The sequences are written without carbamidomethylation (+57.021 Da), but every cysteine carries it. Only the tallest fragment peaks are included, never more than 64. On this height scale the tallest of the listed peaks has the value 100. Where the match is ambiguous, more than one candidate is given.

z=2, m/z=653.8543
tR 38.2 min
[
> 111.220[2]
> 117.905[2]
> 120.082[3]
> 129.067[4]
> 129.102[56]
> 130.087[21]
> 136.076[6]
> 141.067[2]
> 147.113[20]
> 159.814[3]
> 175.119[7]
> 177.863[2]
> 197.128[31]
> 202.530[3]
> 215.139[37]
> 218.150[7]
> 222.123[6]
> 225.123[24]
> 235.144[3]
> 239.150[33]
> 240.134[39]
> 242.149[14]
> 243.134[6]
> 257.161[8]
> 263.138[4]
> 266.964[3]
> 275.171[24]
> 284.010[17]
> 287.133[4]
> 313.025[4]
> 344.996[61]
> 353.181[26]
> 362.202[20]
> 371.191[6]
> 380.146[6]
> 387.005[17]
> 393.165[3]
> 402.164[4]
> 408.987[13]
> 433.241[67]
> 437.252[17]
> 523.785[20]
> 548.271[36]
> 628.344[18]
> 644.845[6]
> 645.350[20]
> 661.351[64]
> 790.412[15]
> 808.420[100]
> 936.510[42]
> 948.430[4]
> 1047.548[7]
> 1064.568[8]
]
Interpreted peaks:
120.082  imm F
129.067  internal GA
129.102  y1-H2O
130.087  y1-NH3
147.113  y1
218.150  y2
242.149  internal AVA
257.161  y3-H2O
275.171  y3
287.133  internal ASGA
353.181  b4-H2O
362.202  y4
371.191  b4
433.241  y5
548.271  y6
628.344  b6-H2O
644.845  precursor-H2O^2+
661.351  y7
790.412  y8-H2O
808.420  y8
936.510  y9
Top candidate: EAVAKFLDASGAK (very high, 99%)
Modifications: none
Chemical formula: C58H95N15O19
Precursor mass error: +0.9 ppm
Matched intensity: 57%
Bonds covered: 9 of 12
Observed mass: 1305.694 Da
Residues the ladder does not order: E1-A4

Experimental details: The sample analysed here came from Homo sapiens. MS2 fragmentation method: HCD.